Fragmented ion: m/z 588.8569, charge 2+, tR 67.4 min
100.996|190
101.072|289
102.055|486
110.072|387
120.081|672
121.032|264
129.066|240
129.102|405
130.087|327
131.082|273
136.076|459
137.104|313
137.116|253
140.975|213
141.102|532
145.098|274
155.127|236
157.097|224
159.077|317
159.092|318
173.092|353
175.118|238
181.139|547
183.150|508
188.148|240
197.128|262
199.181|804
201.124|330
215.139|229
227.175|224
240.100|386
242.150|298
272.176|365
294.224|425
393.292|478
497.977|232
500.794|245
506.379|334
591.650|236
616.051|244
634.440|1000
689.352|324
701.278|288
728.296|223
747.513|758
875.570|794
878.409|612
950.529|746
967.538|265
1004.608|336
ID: ATEQLQIVLR[+6.0201], probability 0.99
Molecular formula: C45[13C]6H91N15O16
Monoisotopic mass: 1175.6970 Da
Error: +1.9 ppm
Bonds covered: 8 of 9
From protein: Importin-4 (IPO4, Q8TEX9)
Residues: 24-33
Neutral mass: 1175.699 Da
Labelled peaks: 181.139: y1, 294.224: y2, 393.292: y3, 506.379: y4, 634.440: y5, 747.513: y6, 875.570: y7, 1004.608: y8, 173.092: b2, 145.098: a2, 101.072: imm. Q, 102.055: imm. E

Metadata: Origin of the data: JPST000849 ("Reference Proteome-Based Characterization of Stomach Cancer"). organism=Homo sapiens. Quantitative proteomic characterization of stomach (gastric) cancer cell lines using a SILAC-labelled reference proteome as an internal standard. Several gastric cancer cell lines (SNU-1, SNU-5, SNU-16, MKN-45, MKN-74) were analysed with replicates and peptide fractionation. Conditions of this sample: strain: SNU-1; material: cells; health: stomach cancer; fraction: fraction 7. Protein digestion was performed with trypsin. MS/MS on Q Exactive, fragmentation by HCD.